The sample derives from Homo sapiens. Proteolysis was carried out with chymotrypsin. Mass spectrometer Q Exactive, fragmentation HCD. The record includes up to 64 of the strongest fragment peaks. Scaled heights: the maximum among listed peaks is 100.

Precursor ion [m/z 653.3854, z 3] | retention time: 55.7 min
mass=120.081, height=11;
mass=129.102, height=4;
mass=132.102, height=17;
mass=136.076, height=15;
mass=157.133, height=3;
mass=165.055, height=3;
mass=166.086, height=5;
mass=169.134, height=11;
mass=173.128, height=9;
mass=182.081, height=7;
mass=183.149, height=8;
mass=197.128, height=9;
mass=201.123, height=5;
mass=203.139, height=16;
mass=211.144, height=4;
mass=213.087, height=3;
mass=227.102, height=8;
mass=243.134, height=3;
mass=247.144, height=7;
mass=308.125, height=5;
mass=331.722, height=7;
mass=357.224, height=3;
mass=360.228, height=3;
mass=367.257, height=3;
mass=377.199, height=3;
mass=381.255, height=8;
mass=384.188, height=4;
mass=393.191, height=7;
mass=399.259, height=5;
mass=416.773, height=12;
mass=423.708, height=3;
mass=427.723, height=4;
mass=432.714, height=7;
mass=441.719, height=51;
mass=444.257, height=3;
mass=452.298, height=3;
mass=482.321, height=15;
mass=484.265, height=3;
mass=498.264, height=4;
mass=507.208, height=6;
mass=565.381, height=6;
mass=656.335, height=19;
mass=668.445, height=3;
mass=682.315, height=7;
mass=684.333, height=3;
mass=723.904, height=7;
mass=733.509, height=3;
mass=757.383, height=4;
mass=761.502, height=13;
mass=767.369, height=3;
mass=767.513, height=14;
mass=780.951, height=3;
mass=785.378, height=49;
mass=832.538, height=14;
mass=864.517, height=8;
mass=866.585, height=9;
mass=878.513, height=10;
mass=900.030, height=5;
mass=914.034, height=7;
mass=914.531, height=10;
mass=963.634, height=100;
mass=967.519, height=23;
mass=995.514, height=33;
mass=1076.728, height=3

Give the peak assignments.
y1 +L = 132.102; y2 +A = 203.139; y4 +PV = 399.259; y6 +RI = 668.445; y7 +V = 767.513; y8 +V = 866.585; y9 +P = 963.634; y9^2 = 482.321; y10 +L = 1076.728; b2 +TV = 201.123; b3 +R = 357.224; b4 +S = 444.257; b6 +PD = 656.335; b7 +E = 785.378; b7^2 = 393.191; b8^2 +P = 441.719; b9 +L = 995.514; b9^2 = 498.264; b13^2 = 723.904; b16^2 +IPV = 878.513; b17^2 +A = 914.034; b7-18 = 767.369; b7-18^2 = 384.188; b8-18^2 = 432.714; a2 = 173.128; a7 = 757.383; a9 = 967.519; int PV-28 = 169.134; int PL-28 = 183.149; int PV = 197.128; int PL = 211.144; int PD = 213.087; int EP = 227.102; int PVVR = 452.298; int PVVRI = 565.381; b17^2 iso1 = 914.531

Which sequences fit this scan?
TVRSPDEPLPVVRIPVAL
Certainty: confident

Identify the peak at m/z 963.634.
The ion observed at m/z 963.634 is y9. It represents the last 9 residues (PVVRIPVAL), charge 1+.

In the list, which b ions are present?
b2, b3, b4, b6, b7, b8, b9, b13, b16 and b17.

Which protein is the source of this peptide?
Probable ATP-dependent RNA helicase DDX28 (DDX28, Q9NUL7), residues 25 to 42.